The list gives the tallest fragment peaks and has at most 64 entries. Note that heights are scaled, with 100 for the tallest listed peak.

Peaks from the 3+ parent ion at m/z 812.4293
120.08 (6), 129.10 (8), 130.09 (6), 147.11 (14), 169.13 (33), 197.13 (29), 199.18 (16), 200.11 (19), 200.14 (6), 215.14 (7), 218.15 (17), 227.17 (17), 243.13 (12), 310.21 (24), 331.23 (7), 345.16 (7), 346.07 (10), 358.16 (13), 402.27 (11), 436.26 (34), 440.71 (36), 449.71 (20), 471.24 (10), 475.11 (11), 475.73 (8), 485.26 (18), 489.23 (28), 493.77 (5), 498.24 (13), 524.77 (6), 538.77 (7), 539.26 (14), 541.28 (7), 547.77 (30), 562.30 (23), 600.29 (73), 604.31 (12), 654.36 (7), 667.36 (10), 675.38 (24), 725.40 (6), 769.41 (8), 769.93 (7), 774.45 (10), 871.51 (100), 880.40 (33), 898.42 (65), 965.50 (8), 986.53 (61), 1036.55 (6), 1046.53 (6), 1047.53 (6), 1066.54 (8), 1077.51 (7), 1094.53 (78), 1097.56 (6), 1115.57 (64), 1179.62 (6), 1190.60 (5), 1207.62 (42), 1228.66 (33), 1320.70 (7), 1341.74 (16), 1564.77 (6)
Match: (+43.01)-RWVDPNSPVLLEDPVLC(+57.02)ALAK [confident, 99%]
Chemical formula: C109H175N29O32S | Calculated monoisotopic mass: 2434.2679 Da | Bonds covered: 17 of 20 | Precursor neutral mass: 2434.266 Da | Order not shown by the fragments: W2-V3, P5-S7
Peak identities:
129.10: y1-H2O+
130.09: y1-NH3+
147.11: y1+
169.13: int(PV-CO)
197.13: int(PV)
199.18: int(LL-CO)
200.11: b1+
200.14: y2-H2O+
218.15: y2+
227.17: int(LL)
243.13: b3++
310.21: int(PVL)
331.23: y3+
345.16: int(LC(+57.02)A)
358.16: int(LED)
402.27: y4+
436.26: y8++
440.71: b7-H2O++
449.71: b7++
471.24: int(LLED)
485.26: b3+
489.23: b8-H2O++
493.77: y9++
498.24: b8++
538.77: b9-H2O++
539.26: b9-NH3++
541.28: int(PVLC(+57.02)A)
547.77: b9++
562.30: y5+
600.29: b4+
604.31: b10++
654.36: int(PVLC(+57.02)AL)
667.36: int(PVLLED)
675.38: y6+
774.45: y7+
871.51: y8+
880.40: b7-H2O+
898.42: b7+
986.53: y9+
1066.54: a9+
1077.51: b9-NH3+
1094.53: b9+
1097.56: y10-H2O+
1115.57: y10+
1179.62: a10+
1190.60: b10-NH3+
1207.62: b10+
1228.66: y11+
1320.70: b11+
1341.74: y12+
1564.77: b13+

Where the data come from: Organism: Homo sapiens. The sample: material: cell line; strain: 59M. The protease used was trypsin. Spectra were acquired by HCD fragmentation.